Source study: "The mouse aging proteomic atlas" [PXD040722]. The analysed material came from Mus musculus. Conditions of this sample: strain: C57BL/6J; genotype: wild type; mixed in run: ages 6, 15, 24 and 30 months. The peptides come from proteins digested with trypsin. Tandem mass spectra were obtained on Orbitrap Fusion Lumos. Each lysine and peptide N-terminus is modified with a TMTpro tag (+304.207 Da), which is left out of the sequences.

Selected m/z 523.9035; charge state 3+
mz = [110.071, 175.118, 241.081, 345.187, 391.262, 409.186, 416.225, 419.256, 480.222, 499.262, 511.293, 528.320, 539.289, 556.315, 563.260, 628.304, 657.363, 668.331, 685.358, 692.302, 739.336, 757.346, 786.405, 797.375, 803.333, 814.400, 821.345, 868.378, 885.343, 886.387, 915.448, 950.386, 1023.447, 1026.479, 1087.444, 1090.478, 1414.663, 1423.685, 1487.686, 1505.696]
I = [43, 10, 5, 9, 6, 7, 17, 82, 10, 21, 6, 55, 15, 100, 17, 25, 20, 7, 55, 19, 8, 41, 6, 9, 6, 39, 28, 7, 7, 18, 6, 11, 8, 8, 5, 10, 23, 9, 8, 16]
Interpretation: NHEEEM[+15.9949]ASM[+15.9949]R
Probability: 99%
Mods: oxidation on M6 and oxidation on M9 | Formula: C55[13C]7H101N17[15N]2O24S2 | Precursor error: +0.2 ppm | Explained intensity: 74% | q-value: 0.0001 | Protein: Keratin, type I cytoskeletal 14 (Krt14, Q61781) | Location: 258-267 | Species: Mus musculus | Neutral mass: 1568.689 Da | Residues whose order the peaks leave open: E5-M6, S8-M9
Fragment matches: 110.071 Imm-H, 175.118 y1, 345.187 y3-CH4SO, 391.262 a1, 409.186 y3, 416.225 y4-CH4SO, 419.256 b1, 480.222 y4, 528.320 a2, 539.289 b2-NH3, 556.315 b2, 563.260 y5-CH4SO, 657.363 a3, 668.331 b3-NH3, 685.358 b3, 692.302 y6-CH4SO, 786.405 a4, 797.375 b4-NH3, 814.400 b4, 821.345 y7-CH4SO, 885.343 y7, 950.386 y8-CH4SO, 1026.479 b6-CH4SO, 1087.444 y9-CH4SO, 1090.478 b6